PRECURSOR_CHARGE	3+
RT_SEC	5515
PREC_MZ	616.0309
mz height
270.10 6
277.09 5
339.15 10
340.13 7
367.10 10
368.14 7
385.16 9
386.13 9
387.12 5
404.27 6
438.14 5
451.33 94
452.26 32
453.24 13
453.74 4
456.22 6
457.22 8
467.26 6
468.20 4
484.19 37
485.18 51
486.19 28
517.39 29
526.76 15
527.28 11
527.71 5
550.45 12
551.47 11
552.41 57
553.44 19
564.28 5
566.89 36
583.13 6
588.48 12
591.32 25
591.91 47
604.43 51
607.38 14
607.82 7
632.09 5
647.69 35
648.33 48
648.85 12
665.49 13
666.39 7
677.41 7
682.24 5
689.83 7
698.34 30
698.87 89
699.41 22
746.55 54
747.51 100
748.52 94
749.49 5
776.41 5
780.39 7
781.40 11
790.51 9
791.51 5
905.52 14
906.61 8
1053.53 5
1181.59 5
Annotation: y1 = 451.33, y2 = 552.41, y3 = 665.49, b3 = 564.28, b4 = 677.41, b5 = 790.51, b6 = 905.52, b7 2+ = 526.76, b8 = 1181.59, b8 2+ = 591.32, b9 2+ = 648.33, b10 2+ = 698.87, y4-H2O = 776.41, y1 M+1 = 452.26, y2 M+1 = 553.44, y3 M+1 = 666.39, b5 M+1 = 791.51, b6 M+1 = 906.61
First choice: [+304.2071]-TGTLLDFELTK[+304.2071]
Assignment confidence: 0.99
Modifications: a TMTpro tag on the N-terminus and a TMTpro tag on K11
Calculated monoisotopic mass: 1845.0745 Da
Precursor error: -1.9 ppm
From protein: Chorismate dehydratase (mqnA, A0A291QDT4)
Order not fixed by the main ion series: T1-T3

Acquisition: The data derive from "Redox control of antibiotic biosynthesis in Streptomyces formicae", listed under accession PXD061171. The analysed material came from Streptomyces formicae. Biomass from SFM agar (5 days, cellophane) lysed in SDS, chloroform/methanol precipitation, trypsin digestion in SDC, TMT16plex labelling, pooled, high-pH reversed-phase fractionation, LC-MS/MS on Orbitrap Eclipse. Sample details: material: whole-cell biomass; medium: SFM agar; time: 5 days growth. Enzyme used for proteolysis: trypsin. Fragmentation: CID; instrument: Orbitrap Eclipse. Expect fragment mass errors of up to 0.5 m/z.